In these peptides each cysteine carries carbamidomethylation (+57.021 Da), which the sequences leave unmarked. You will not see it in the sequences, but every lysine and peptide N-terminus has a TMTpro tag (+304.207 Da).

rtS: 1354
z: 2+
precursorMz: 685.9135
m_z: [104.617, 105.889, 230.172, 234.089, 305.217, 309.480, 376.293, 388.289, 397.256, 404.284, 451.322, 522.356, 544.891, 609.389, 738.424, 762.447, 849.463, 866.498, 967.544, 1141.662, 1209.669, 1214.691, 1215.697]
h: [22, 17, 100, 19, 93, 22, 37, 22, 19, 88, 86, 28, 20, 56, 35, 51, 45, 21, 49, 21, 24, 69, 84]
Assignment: VTQESAK - 99%
PTMs: only the fixed ones
Elemental formula: C47[13C]14H105N11[15N]4O19
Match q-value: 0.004
Protein match: Tubby-related protein 4 (Tulp4, Q9JIL5)
Position in protein: 1493-1499
Organism: Mus musculus
Fragment ions: intact tag (305.217), a1 (376.293), b1 (404.284), y1 (451.322), y2 (522.356), y3 (609.389), y4 (738.424), b5 (849.463), y5 (866.498), y6 (967.544)

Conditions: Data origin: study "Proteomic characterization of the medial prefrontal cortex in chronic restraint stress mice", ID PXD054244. The sample derives from Mus musculus. The sample: material: medial prefrontal cortex. Proteolytic enzyme: trypsin. MS used: Orbitrap Fusion Lumos.